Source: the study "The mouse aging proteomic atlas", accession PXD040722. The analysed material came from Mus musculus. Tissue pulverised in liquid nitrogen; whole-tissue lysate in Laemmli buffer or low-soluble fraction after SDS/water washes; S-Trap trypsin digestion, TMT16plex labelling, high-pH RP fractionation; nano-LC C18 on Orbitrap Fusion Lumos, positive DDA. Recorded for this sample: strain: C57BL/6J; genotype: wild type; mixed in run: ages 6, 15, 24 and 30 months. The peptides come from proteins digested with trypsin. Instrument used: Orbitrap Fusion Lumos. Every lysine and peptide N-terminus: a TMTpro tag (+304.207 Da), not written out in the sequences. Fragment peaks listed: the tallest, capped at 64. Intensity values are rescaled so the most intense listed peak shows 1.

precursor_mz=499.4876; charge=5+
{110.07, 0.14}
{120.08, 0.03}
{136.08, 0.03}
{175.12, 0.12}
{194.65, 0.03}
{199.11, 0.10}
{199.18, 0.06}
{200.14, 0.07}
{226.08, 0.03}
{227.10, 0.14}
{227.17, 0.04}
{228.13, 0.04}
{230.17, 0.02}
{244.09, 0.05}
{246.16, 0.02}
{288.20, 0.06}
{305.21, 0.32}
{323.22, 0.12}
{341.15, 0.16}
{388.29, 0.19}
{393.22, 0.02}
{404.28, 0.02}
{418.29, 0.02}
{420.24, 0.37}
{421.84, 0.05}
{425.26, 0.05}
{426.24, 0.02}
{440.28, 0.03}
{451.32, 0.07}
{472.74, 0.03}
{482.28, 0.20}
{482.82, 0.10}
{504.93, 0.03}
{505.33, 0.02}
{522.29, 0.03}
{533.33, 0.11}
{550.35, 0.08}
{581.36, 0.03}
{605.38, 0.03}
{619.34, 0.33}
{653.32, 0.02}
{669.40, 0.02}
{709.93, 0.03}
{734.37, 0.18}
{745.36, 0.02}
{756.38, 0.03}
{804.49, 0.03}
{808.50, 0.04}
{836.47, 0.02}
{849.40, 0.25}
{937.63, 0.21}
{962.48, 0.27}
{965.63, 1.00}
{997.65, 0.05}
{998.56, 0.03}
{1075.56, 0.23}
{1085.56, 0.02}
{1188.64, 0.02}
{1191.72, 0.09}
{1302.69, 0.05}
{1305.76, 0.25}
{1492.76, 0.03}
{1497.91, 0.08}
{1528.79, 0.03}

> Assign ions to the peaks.
m/z 110.07: imm. H
m/z 175.12: y1
m/z 199.11: internal-PE-CO
m/z 199.18: internal-IL-CO
m/z 200.14: internal-NI-CO
m/z 226.08: internal-EN-H2O
m/z 227.10: internal-PE
m/z 227.17: internal-IL
m/z 228.13: internal-NI
m/z 244.09: internal-EN
m/z 288.20: y2
m/z 305.21: tag ion
m/z 341.15: internal-PEN
m/z 420.24: b1
m/z 425.26: y3
m/z 472.74: y8-H2O²⁺
m/z 482.28: y4
m/z 505.33: a2
m/z 533.33: b2
m/z 619.34: y5
m/z 709.93: b7²⁺
m/z 734.37: y6
m/z 756.38: y13-NH3²⁺
m/z 849.40: y7
m/z 937.63: a3
m/z 962.48: y8
m/z 965.63: b3
m/z 1075.56: y9
m/z 1188.64: y10
m/z 1191.72: b5
m/z 1302.69: y11
m/z 1305.76: b6
m/z 1528.79: y13

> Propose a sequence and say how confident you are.
DLKPENILLDDHGHIR
Estimated probability: 99%
Lower-ranked matches: none close

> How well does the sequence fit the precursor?
The error is +0.8 ppm relative to the theoretical m/z of 499.4872.

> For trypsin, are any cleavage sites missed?
None were missed.

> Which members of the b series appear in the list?
b1, b2, b3, b5, b6 and b7.

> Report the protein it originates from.
G protein-coupled receptor kinase 4 (Grk4, O70291), residues 311 to 326 (other genes whose proteins hold it: 1).